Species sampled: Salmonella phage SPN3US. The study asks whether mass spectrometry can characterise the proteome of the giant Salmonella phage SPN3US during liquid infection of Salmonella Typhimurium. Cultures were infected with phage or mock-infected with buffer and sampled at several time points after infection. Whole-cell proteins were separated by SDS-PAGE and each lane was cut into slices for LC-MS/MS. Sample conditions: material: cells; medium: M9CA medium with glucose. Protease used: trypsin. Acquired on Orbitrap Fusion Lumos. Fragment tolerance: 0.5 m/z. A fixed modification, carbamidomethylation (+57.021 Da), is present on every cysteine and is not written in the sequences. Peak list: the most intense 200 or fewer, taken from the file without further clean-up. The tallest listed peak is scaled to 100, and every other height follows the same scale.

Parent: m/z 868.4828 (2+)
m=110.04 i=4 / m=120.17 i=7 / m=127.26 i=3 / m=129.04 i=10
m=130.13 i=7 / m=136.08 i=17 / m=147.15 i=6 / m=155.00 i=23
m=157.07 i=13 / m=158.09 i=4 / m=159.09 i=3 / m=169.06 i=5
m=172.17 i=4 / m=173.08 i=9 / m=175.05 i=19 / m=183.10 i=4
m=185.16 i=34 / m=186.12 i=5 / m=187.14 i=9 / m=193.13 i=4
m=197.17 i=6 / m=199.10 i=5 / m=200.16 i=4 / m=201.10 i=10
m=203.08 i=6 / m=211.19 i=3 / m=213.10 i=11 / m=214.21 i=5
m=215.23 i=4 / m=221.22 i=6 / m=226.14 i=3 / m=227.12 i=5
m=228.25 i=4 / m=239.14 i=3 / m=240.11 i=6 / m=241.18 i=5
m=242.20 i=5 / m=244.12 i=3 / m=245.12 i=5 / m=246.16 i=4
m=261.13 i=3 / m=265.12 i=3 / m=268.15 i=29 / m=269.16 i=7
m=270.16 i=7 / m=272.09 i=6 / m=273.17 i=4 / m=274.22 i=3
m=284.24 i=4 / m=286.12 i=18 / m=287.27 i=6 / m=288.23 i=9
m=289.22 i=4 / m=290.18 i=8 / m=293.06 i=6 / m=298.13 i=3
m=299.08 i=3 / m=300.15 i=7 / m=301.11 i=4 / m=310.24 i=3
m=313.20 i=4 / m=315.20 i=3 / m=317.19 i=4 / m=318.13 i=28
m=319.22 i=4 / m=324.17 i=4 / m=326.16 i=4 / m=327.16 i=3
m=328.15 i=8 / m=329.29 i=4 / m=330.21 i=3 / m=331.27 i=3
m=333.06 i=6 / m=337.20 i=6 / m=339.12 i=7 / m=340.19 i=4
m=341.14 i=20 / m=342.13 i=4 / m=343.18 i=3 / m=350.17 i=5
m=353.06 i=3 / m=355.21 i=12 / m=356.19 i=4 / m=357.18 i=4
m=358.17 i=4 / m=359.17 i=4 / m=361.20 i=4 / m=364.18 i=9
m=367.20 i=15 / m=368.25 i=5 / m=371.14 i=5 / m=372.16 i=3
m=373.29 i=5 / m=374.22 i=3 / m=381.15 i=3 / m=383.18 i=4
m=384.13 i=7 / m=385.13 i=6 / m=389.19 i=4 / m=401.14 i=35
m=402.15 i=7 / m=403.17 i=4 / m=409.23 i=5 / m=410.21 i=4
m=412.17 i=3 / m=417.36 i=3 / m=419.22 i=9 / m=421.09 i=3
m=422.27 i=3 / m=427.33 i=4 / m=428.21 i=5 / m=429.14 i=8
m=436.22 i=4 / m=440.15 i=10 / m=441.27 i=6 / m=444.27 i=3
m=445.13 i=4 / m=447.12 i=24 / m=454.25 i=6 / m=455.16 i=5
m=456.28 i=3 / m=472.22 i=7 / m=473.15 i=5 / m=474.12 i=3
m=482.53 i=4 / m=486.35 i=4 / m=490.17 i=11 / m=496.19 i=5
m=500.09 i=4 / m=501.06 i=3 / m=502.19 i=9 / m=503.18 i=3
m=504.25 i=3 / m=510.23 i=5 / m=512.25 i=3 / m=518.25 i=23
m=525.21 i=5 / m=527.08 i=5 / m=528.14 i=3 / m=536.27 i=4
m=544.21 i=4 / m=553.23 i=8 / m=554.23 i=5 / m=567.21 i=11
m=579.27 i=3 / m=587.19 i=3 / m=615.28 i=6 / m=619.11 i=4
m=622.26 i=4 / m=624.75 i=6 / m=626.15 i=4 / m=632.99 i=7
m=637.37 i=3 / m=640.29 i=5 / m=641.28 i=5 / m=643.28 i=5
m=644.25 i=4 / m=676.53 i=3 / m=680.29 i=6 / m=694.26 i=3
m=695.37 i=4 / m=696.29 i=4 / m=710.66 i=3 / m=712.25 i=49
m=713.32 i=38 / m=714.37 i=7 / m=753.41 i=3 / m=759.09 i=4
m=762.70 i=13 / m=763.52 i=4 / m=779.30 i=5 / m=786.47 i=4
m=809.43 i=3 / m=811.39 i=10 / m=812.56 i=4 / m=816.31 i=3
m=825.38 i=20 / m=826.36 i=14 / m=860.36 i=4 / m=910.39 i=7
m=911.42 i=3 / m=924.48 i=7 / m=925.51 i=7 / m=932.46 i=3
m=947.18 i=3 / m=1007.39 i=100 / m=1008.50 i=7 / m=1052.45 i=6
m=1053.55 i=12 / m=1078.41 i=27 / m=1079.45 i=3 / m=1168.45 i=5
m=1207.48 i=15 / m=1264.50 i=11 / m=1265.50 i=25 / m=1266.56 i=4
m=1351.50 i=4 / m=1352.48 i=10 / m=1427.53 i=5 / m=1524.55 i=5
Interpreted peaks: 175.05 -> y1 +R | 401.14 -> y3 +PE | 502.19 -> y4 +T | 615.28 -> y5 +L | 712.25 -> y6 +P | 825.38 -> y7 +L | 924.48 -> y8 +V | 1264.50 -> y11 +PDQ | 185.16 -> b2 +AL | 286.12 -> b3 +T | 472.22 -> b5 +VS | 383.18 -> y3-H2O | 384.13 -> y3-NH3 | 268.15 -> b3-H2O | 367.20 -> b4-H2O | 1007.39 -> b10-NH3 | 357.18 -> a4 | 157.07 -> a2 or y1-H2O | 368.25 -> b4-H2O isotope | 402.15 -> y3 isotope | 503.18 -> y4 isotope | 826.36 -> y7 isotope | 1008.50 -> b10-NH3 isotope
Plausible peptides:
1) ALTVSPDQVLPLTPER (99%)
Mods: none | Chemical formula: C77H130N20O25 | Theoretical neutral mass: 1734.9516 Da | Intensity explained: 28% | Backbone bonds with an ion: 10 of 15 | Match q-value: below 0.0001 | Measured neutral mass: 1734.951 Da | Stretches of unproven order: A1-L2, V4-S5, P6-Q8, P14-E15